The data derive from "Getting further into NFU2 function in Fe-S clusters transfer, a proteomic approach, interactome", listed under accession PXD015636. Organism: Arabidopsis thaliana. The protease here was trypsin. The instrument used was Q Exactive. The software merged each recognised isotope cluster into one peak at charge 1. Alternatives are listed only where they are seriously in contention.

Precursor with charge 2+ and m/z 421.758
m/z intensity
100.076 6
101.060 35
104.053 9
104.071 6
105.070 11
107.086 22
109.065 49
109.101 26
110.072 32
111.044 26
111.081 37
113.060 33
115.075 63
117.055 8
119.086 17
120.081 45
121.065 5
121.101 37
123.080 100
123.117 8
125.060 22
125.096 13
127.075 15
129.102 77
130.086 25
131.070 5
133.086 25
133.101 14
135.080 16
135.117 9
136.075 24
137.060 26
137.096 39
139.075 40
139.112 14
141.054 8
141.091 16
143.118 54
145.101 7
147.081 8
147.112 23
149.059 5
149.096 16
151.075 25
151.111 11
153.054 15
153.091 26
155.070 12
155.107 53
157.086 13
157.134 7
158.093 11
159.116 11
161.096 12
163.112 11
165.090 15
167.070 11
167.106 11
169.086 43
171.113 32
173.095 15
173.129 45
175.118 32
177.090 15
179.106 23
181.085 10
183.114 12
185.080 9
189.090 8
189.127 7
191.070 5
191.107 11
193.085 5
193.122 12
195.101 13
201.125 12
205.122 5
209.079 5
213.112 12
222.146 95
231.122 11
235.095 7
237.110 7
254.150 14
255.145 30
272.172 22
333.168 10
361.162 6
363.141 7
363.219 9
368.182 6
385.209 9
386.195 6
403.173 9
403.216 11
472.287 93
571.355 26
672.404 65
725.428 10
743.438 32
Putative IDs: {"VATVSLPR": "favoured, 75%", "another sequence or form": "outside chance, 25%"}
Neutral mass: 841.501 Da
Interpreted peaks:
175.118	y1
272.172	y2
472.287	y4
672.404	y6
743.438	y7
171.113	b2
158.093	y1-NH3
255.145	y2-NH3
725.428	y7-H2O
363.219	y7-H2O²⁺
254.150	b3-H2O
143.118	a2